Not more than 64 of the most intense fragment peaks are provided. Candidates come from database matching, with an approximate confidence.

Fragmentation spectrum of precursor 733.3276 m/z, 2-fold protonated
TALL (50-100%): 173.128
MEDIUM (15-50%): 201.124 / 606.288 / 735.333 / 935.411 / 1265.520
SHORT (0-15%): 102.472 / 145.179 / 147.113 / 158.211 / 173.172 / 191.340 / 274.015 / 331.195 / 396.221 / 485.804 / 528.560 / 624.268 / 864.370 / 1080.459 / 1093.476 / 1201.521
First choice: TVGDGTAEEGAM[+15.9949]SPK (near certain)
Modified residues: oxidation on M12
Elemental formula: C58H96N16O26S
Error: +0.3 ppm
Neutral mass: 1464.641 Da
Residues the ladder does not order: T1-V2, G3-D4, G5-T6, G10-M12, S13-P14
Matched peaks: y1 = 147.113, a2 = 173.128, b2 = 201.124, y3 = 331.195, y6 = 606.288, y13-H2O^2+ = 624.268, y7 = 735.333, y8 = 864.370, y9 = 935.411, y11 = 1093.476, y13-CH4SO = 1201.521, y13 = 1265.520

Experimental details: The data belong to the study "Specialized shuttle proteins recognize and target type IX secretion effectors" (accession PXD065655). The sample was sourced from Flavobacterium johnsoniae. The study asks which PorP/SprF-like shuttle proteins recognize Type B C-terminal domains (CTDs) of type IX secretion substrates in Flavobacterium johnsoniae. Strains producing sfGFP fused to various CTDs, or periplasmic sfGFP as a control, were cross-linked and anti-GFP pull-downs were analysed by label-free quantitative proteomics, with three biological replicates each injected three times. Experimental condition: strain: CJ1827 (streptomycin-resistant derivative of ATCC 17061); material: cell lysate; medium: Casitone Yeast Extract (CYE); extract: anti-GFP co-immunoprecipitation after DSSO cross-linking. Digestion was done with trypsin. Source instrument: Q Exactive Plus. Fragment m/z values are singly charged equivalents where a charge could be assigned, and as recorded otherwise.